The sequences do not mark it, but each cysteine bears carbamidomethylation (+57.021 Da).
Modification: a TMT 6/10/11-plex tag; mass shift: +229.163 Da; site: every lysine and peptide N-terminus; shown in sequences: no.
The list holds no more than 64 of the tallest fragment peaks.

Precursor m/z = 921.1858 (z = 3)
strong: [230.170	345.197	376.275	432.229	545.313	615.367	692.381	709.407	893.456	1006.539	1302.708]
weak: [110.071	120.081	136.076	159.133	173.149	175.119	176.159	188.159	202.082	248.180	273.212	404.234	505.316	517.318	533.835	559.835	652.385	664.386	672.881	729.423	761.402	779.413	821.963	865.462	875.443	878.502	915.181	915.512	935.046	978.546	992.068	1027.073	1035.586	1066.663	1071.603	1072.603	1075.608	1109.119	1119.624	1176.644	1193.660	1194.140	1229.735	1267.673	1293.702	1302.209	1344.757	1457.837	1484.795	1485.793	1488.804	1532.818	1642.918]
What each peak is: 376.275 y1, 505.316 y2, 652.385 y3, 709.407 y4, 1066.663 y5, 533.835 y5^2+, 1229.735 y6, 615.367 y6^2+, 1344.757 y7, 672.881 y7^2+, 1457.837 y8, 729.423 y8^2+, 1642.918 y10, 821.963 y10^2+, 878.502 y11^2+, 935.046 y12^2+, 992.068 y13^2+, 1035.586 y14^2+, 1109.119 y15^2+, 345.197 b1, 432.229 b2, 545.313 b3, 692.381 b4, 779.413 b5, 893.456 b6, 1006.539 b7, 1119.624 b8, 1176.644 b9, 1532.818 b12, 1027.073 b14^2+, 761.402 b5-H2O, 875.443 b6-H2O, 404.234 a2, 517.318 a3, 664.386 a4, 865.462 a6, 978.546 a7, 915.181 prec-H2O^3+, 915.512 prec-NH3^3+, 202.082 internal SN, 120.081 imm(F), 136.076 imm(Y), 230.170 whole tag
Ranking:
  DSIFSNLIGQLDYKGFEK, 0.99
Chemical formula: C119[13C]12H204N25[15N]3O36; Calculated mass: 2760.5307 Da; Error: +1.8 ppm; Explained intensity: 80%; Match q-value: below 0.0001; Source protein: Trifunctional enzyme subunit alpha, mitochondrial (Hadha, Q8BMS1); Protein's organism: Mus musculus; Order not fixed by the main ion series: none

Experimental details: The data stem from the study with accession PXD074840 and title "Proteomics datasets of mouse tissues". Sample from Mus musculus. Sample conditions: strain: C57BL/6N; sex: male and female mixed in TMT set. Digested with trypsin. MS2 spectra: HCD, acquired on Orbitrap Exploris 240.